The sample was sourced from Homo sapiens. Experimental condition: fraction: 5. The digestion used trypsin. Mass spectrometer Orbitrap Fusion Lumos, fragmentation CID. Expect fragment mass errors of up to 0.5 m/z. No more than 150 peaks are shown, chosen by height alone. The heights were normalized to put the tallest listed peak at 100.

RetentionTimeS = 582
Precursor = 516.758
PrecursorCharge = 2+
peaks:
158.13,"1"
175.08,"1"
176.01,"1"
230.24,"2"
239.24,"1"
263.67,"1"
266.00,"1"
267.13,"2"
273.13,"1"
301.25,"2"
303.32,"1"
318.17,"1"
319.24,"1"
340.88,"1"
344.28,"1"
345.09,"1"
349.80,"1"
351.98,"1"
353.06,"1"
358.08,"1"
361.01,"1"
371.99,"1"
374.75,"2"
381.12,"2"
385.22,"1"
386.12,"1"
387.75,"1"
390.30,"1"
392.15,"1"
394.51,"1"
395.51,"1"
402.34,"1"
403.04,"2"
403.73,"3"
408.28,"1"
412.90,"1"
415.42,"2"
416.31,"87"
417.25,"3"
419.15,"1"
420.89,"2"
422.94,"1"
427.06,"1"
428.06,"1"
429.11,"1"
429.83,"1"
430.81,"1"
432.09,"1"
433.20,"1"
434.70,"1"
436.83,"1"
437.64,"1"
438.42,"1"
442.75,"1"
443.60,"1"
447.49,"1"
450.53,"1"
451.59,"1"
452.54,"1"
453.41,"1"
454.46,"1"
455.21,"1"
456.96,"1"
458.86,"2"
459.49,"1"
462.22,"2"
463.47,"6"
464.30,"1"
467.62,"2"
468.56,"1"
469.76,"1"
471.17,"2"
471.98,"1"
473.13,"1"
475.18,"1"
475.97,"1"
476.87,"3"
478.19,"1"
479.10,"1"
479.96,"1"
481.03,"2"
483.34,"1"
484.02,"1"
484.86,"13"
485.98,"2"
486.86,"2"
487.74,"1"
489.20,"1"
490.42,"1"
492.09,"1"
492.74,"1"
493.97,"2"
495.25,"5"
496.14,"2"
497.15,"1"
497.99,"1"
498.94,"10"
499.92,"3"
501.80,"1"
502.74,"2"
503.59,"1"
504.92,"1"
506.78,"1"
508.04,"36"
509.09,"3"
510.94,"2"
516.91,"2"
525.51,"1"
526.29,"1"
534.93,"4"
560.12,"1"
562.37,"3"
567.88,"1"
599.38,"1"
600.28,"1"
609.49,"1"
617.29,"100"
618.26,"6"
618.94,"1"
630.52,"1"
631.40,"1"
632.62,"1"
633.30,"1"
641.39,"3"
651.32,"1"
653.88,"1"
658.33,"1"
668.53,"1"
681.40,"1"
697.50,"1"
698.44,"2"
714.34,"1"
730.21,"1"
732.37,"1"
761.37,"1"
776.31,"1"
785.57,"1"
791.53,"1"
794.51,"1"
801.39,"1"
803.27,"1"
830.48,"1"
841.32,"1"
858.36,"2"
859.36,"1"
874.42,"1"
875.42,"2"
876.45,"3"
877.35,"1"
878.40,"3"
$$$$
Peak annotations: 617.29 y5, 416.31 b2, 641.39 b4, 858.36 b6, 495.25 b3-H2O, 508.04 precursor-H2O²⁺, 417.25 b2+i, 496.14 b3-H2O+i, 618.26 y5+i, 859.36 b6+i
Candidate peptides:
#1 (tmt)-ADPQGC(cam)R [fairly high, 85%]
#2 something unlisted [very low, 15%]
Modified residues: a TMT 6/10/11-plex tag on the N-terminus and carbamidomethylation on C6
Molecular formula: C38[13C]4H70N13[15N]O14S
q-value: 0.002
Protein: Insulin receptor substrate 1 (IRS1, P35568)
Position in protein: 1090-1096
Taxon: Homo sapiens
Precursor neutral mass: 1031.501 Da